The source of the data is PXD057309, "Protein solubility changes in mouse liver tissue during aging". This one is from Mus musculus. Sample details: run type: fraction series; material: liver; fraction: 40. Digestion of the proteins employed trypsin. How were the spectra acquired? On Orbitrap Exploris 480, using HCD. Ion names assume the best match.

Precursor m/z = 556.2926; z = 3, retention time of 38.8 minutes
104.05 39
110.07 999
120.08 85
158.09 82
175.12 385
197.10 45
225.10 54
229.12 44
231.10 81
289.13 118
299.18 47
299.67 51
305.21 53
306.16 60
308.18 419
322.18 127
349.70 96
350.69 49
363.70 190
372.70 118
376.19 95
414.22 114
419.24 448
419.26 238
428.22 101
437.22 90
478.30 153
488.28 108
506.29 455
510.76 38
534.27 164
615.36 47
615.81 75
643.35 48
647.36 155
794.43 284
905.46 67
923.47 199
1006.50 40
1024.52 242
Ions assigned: 110.07 -> imm. H, 506.29 -> b_2, 419.24 -> y_3, 175.12 -> y_1, 794.43 -> y_6, 1024.52 -> y_8, 419.26 -> b_1, 923.47 -> y_7, 363.70 -> b_4-H2O(2+), 534.27 -> y_4, 647.36 -> y_5, 478.30 -> a_2, 322.18 -> b_3(2+), 289.13 -> y_2-NH3, 372.70 -> b_4(2+), 488.28 -> b_2-H2O, 428.22 -> b_5-H2O(2+), 376.19 -> internal FLD, 437.22 -> b_5(2+), 120.08 -> imm. F, 158.09 -> y_1-NH3, 231.10 -> internal TE, 615.81 -> b_8-H2O(2+), 905.46 -> y_7-H2O, 306.16 -> y_2, 225.10 -> internal SH, 305.21 -> whole tag, 643.35 -> b_3, 615.36 -> a_3, 197.10 -> internal SH-CO, 229.12 -> internal LD, 1006.50 -> y_8-H2O, 104.05 -> imm. M, 510.76 -> b_6(2+)
Potential peptides:
1) [TMTpro]-NSHTEFLDIMR 0.99
Modifications: a TMTpro tag on the N-terminus
Intensity explained: 88%
Bond coverage: 10 of 10
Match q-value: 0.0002